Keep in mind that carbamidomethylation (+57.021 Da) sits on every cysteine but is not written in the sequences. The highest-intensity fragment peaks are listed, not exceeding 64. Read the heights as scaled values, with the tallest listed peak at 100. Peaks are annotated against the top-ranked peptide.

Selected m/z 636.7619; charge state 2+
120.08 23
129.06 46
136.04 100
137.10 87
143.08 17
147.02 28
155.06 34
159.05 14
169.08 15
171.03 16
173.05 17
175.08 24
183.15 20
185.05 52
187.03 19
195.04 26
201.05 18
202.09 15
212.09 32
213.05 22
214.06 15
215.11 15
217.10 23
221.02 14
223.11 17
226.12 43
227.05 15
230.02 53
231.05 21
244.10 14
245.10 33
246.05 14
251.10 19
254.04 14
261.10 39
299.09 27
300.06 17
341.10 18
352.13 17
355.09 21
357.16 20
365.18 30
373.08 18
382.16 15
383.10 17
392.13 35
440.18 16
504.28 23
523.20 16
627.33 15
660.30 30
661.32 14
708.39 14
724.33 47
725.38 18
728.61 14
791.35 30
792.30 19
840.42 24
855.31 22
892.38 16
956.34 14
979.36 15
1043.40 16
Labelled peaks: {"155.06": "y1 +K(+8)", "226.12": "y2 +A", "373.08": "y3 +M(ox)", "504.28": "y4 +M", "724.33": "y6 +GY", "855.31": "y7 +M", "956.34": "y8 +T", "1043.40": "y9 +S", "230.02": "b2 +DN", "355.09": "y3-H2O", "212.09": "b2-H2O", "299.09": "b3-H2O", "136.04": "imm Y", "725.38": "y6 isotope"}
ID: DNSTMGYMM(ox)AK(+8)
Reliability: 55%
Next best: DNSTMGYM(ox)MAK(+8), 40%
Precursor neutral mass: 1271.509 Da

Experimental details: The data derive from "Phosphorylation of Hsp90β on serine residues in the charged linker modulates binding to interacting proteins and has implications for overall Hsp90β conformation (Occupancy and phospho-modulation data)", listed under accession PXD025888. Organism of origin: Homo sapiens. Spectrometer: Orbitrap Fusion. Expect fragment mass errors of up to 0.5 m/z.